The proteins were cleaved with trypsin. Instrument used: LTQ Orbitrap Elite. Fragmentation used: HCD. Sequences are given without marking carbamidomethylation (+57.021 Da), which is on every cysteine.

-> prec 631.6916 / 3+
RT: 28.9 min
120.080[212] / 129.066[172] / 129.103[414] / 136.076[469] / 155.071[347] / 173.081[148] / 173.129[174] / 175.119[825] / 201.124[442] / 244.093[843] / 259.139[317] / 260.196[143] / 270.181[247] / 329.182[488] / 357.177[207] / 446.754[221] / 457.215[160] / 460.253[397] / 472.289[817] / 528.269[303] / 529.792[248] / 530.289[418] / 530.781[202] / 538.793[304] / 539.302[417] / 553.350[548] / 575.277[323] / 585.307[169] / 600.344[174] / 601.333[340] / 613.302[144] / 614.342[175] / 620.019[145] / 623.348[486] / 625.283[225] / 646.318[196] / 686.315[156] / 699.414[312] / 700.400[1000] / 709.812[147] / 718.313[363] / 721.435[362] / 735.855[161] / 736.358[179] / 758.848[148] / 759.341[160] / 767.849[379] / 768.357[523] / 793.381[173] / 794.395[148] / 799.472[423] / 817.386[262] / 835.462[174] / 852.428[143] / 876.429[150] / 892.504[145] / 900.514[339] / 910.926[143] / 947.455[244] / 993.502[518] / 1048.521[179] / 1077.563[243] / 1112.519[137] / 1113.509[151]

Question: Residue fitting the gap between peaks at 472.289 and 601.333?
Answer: The spacing of 129.044 matches glutamine (Q) with deamidation, whose residue mass is 129.043.

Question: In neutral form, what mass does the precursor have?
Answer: 1892.053 Da, found by subtracting 1.00728 from the m/z and multiplying the difference by 3.

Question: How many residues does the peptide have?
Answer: 18 residues long.

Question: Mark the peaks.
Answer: y1 175.119 | b9^2 446.754 | y4 472.289 | y10^2 529.792 | b11-H2O^2 538.793 | b5 553.350 | y5 601.333 | y6 700.400 | b7 721.435 | y7 799.472 | b9 892.504 | y8 900.514 | b11-NH3 1077.563

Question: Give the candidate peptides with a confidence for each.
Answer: RPVTVPANGTTVVQ[+0.9840]PSLR
Posterior probability: 98%
Other candidates: none

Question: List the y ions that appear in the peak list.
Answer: y1, y4, y5, y6, y7, y8 and y10.